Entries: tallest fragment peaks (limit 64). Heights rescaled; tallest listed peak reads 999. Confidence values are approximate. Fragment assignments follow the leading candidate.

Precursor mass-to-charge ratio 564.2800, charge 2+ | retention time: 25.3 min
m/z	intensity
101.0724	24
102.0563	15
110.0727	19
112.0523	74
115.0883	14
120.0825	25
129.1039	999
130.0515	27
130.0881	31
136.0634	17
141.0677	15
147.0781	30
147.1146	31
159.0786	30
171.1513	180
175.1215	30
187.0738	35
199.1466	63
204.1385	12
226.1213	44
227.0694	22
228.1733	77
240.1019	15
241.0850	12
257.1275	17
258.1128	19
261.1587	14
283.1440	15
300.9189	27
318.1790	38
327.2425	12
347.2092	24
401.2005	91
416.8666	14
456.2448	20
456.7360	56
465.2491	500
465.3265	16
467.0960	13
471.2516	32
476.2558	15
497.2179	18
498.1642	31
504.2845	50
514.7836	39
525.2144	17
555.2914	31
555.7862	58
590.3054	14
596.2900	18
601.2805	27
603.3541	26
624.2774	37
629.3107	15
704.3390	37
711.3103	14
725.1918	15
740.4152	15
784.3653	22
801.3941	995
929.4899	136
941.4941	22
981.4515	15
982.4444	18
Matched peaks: y1 = 147.1146; y2 = 261.1587; y3 = 318.1790; y5 = 504.2845; y6 = 603.3541; y7 = 740.4152; y9 = 941.4941; y9^2 = 471.2516; b2 = 187.0738; b5 = 525.2144; b6 = 624.2774; b7 = 711.3103; b10 = 981.4515; y1-H2O = 129.1039; y1-NH3 = 130.0881; a2 = 159.0786; a5 = 497.2179; a6 = 596.2900; imm E = 102.0563; imm H = 110.0727
Interpretation: GESNHVSVGNK - probable
Modified residues: none
Chemical formula: C45H74N16O18
Precursor error: +7.8 ppm
Precursor neutral mass: 1126.545 Da
Termini: one end was not made by the enzyme
Residues the ladder does not order: G1-E2, S3-N4

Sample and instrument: Protease for the digest: trypsin. The spectra come from Q Exactive HF-X, and fragmentation was by HCD.